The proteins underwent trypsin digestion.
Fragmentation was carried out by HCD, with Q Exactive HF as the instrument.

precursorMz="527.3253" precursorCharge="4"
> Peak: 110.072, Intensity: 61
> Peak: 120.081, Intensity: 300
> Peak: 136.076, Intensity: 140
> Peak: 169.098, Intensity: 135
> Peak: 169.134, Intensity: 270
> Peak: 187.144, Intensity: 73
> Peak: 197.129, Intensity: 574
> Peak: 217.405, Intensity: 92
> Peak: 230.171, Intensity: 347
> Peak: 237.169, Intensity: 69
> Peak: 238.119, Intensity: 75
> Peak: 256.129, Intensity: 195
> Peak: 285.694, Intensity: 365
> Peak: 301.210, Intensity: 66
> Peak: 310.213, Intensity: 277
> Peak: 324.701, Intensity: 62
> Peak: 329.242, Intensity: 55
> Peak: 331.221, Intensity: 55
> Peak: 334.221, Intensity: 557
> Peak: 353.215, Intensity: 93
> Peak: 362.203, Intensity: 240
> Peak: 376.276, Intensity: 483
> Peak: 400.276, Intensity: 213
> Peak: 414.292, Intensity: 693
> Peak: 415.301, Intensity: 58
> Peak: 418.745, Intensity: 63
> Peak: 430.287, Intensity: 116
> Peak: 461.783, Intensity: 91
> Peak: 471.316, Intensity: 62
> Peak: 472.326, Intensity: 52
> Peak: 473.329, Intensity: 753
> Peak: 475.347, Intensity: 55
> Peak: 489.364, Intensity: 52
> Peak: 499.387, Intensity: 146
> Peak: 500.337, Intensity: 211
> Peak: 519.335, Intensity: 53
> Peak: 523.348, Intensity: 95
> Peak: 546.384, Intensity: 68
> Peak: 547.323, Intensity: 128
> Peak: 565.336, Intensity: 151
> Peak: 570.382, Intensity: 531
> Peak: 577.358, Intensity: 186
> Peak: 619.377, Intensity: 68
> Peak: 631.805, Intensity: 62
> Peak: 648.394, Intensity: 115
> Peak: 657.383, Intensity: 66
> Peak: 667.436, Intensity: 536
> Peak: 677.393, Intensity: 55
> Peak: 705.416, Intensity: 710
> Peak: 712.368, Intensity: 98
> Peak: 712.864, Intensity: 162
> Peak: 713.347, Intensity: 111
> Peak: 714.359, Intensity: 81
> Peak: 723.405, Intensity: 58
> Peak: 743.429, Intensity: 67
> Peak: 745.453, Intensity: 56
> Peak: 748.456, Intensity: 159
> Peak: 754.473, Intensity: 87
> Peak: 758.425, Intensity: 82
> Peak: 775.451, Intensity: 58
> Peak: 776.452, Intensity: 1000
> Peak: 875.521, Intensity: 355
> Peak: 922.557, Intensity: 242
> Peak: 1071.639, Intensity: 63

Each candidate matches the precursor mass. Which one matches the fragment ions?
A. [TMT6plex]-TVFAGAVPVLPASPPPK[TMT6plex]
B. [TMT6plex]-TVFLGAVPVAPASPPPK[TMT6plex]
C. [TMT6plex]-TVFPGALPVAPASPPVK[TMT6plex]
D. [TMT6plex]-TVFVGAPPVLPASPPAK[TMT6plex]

Option A, [TMT6plex]-TVFAGAVPVLPASPPPK[TMT6plex]. Matched b and y ions: 18 for A, 13 for B, 5 for C and 4 for D.

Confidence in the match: firm
Fragment annotation: 776.45 is b(6), 473.33 is y(2), 705.42 is b(5), 197.13 is internal VP, 334.22 is y(4)^2, 667.44 is y(4), 570.38 is y(3), 376.28 is y(1), 285.69 is y(3)^2, 875.52 is b(7), 230.17 is whole tag, 120.08 is F immonium, 310.21 is internal PVL, 169.13 is internal VP-28, 922.56 is y(7), 256.13 is internal PAS, 577.36 is b(3), 748.46 is a(6), 565.34 is internal PVLPAS, 169.10 is internal PA, 430.29 is b(2), 648.39 is b(4), 461.78 is y(7)^2, 754.47 is y(5), 238.12 is internal PAS-18, 237.17 is y(2)^2, 1071.64 is b(9), 331.22 is b(1)